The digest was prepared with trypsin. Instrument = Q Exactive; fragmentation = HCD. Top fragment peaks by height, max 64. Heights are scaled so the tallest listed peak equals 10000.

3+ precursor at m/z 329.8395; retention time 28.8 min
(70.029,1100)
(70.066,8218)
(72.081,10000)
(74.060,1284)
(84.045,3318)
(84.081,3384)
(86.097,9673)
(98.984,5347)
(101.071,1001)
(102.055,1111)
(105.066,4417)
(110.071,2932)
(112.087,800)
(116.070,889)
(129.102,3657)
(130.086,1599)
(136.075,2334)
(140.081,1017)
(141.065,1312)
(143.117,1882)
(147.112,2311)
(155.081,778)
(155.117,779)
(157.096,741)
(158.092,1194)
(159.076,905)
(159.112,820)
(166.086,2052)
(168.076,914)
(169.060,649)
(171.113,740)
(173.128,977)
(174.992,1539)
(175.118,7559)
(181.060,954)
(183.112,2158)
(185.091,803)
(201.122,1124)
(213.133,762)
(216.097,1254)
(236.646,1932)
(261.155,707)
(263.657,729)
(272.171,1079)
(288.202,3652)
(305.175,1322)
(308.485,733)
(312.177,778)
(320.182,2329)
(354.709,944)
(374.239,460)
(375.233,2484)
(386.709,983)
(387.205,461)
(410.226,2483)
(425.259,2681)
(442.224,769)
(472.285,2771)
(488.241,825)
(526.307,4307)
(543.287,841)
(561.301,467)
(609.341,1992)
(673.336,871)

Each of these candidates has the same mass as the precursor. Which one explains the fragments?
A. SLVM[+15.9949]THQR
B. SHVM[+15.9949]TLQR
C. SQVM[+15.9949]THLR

C, namely SQVM[+15.9949]THLR. b and y ions that find a matching peak: 2 for A, 1 for B and 9 for C.

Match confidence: almost certain
Interpreted peaks:
| m/z | ion |
|---|---|
| 72.081 | immonium V |
| 86.097 | immonium L/I |
| 175.118 | y1 |
| 526.307 | y4 |
| 288.202 | y2 |
| 84.045 | immonium Q-17 |
| 110.071 | immonium H |
| 425.259 | y3 |
| 609.341 | y5-64 |
| 74.060 | immonium T |
| 216.097 | b2 |
| 158.092 | y1-17 |
| 101.071 | immonium Q |
| 386.709 | y6^2 |
| 354.709 | y6-64^2 |
| 673.336 | y5 |
| 112.087 | immonium R-17 |
| 442.224 | y7-17^2 |
| 213.133 | y3^2 |
| 263.657 | y4^2 |